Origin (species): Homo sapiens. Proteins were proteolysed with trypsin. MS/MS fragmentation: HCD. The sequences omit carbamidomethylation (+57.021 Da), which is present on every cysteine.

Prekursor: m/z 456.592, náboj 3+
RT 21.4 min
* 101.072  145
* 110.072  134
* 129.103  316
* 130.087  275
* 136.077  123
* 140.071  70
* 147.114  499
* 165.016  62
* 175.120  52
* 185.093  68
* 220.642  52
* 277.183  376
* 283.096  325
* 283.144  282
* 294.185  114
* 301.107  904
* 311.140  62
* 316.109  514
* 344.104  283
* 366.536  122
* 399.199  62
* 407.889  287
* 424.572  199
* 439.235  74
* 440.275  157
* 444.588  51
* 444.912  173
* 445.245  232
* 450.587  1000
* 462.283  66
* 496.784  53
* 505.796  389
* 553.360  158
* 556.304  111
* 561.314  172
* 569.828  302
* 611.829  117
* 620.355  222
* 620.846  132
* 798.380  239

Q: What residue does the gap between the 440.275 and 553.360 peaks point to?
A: Gap of 113.085 observed, consistent with residue mass 113.084 for leucine or isoleucine (L/I).

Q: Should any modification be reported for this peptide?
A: Negative.

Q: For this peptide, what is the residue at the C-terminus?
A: That is lysine (K).

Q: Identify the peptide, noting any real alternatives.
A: QTQSRVDIHRK
Confidence: 99%

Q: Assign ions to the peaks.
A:
m/z 147.11: y1
m/z 440.28: y3
m/z 220.64: y3++
m/z 553.36: y4
m/z 277.18: y4++
m/z 462.28: y7++
m/z 505.80: y8++
m/z 569.83: y9++
m/z 620.36: y10++
m/z 129.10: y1-H2O
m/z 130.09: y1-NH3
m/z 561.31: y9-NH3++
m/z 798.38: b7-NH3
m/z 399.20: b7-H2O++
m/z 101.07: a1
m/z 450.59: precursor-H2O+++
m/z 110.07: imm. H

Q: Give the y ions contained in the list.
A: y1, y3, y4, y7, y8, y9 and y10.